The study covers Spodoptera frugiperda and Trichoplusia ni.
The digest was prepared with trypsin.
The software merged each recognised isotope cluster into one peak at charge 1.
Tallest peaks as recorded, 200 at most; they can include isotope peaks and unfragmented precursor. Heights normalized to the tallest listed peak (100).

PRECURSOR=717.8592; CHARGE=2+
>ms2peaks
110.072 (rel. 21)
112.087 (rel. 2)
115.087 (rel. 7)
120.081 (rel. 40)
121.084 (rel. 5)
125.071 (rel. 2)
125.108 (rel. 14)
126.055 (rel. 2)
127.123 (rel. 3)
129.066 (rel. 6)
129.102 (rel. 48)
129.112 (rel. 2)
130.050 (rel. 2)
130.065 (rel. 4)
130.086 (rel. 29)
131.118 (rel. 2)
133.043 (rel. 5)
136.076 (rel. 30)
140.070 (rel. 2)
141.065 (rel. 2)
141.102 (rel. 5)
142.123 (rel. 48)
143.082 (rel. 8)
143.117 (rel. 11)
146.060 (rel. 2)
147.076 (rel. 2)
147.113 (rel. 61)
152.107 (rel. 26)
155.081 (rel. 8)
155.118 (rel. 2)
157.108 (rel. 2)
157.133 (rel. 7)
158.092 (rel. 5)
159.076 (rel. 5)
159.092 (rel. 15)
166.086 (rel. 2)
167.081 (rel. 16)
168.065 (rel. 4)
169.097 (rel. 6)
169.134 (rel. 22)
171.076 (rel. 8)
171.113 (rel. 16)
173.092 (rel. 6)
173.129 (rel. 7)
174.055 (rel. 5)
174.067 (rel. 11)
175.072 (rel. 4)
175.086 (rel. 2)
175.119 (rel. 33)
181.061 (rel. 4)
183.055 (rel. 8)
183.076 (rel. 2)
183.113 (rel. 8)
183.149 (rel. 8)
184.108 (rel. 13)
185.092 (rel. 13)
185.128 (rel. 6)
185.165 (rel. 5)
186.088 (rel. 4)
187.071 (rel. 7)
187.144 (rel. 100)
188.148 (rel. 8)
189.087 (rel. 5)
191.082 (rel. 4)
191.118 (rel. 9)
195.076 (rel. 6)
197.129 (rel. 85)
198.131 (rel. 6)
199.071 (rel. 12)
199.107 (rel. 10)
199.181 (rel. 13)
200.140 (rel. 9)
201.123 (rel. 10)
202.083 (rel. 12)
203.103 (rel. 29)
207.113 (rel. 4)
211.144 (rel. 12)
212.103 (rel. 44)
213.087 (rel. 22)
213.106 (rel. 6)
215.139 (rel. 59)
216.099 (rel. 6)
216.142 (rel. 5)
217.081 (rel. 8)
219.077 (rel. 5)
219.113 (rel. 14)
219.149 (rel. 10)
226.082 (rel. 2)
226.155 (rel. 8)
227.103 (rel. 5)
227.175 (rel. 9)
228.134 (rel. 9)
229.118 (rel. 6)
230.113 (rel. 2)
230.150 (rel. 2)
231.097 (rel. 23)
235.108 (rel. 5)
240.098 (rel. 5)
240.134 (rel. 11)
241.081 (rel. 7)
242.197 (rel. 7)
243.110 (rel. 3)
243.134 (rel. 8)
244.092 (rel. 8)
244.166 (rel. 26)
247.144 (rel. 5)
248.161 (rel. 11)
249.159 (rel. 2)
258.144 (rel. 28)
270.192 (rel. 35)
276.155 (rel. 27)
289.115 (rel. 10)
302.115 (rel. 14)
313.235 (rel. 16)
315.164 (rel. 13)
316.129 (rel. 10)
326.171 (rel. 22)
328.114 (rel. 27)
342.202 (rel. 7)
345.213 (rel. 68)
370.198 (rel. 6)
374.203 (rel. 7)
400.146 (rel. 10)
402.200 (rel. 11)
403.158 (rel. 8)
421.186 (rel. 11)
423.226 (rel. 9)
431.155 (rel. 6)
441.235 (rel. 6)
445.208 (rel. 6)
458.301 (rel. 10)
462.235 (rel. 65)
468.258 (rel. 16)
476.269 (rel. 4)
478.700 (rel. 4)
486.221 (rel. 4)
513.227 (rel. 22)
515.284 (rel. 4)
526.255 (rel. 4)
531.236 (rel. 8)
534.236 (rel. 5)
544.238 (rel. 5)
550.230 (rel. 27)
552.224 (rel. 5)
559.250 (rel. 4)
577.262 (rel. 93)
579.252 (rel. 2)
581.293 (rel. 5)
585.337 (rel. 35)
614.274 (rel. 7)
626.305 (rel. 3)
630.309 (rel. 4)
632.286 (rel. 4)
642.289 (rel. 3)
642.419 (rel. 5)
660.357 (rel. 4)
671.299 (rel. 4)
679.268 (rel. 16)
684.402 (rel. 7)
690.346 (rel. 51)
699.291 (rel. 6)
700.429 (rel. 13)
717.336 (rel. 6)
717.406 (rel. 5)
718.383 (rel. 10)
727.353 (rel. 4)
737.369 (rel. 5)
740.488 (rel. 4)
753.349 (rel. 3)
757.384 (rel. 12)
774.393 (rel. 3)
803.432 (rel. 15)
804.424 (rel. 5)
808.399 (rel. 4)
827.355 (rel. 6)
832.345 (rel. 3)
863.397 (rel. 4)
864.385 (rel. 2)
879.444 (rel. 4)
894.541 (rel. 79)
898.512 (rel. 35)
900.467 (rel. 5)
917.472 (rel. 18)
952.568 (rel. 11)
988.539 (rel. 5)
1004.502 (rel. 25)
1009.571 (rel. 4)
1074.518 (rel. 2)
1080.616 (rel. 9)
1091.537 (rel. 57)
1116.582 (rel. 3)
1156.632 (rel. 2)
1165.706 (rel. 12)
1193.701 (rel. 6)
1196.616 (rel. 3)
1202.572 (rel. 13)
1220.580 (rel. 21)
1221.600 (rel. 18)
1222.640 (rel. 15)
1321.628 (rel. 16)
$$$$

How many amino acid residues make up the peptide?
Length: 12 residues.

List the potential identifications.
LTESSNLIDWEK (99%)

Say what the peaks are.
m/z 187.14: a2
m/z 577.26: y4
m/z 197.13: b2-H2O
m/z 462.24: y3
m/z 147.11: y1
m/z 215.14: b2
m/z 1091.54: y9
m/z 690.35: y5
m/z 129.10: y1-H2O
m/z 130.09: y1-NH3
m/z 258.14: y2-H2O
m/z 276.16: y2
m/z 1004.50: y8
m/z 326.17: b3-H2O
m/z 1220.58: y10
m/z 917.47: y7
m/z 1321.63: y11
m/z 159.09: Imm-W
m/z 803.43: y6
m/z 1202.57: y10-H2O
m/z 315.16: int. SNL
m/z 402.20: int. SSNL
m/z 289.12: int. SSN
m/z 188.15: a2 M+1
m/z 342.20: int. LID
m/z 614.27: b6-H2O
m/z 431.16: int. DWE
m/z 445.21: y3-NH3
m/z 198.13: b2-H2O M+1
m/z 544.24: int. IDWE
m/z 216.14: b2 M+1
m/z 559.25: y4-H2O
m/z 632.29: b6
m/z 1074.52: y9-NH3

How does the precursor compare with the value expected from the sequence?
m/z (calc) = 717.8592; error = 0.0 ppm.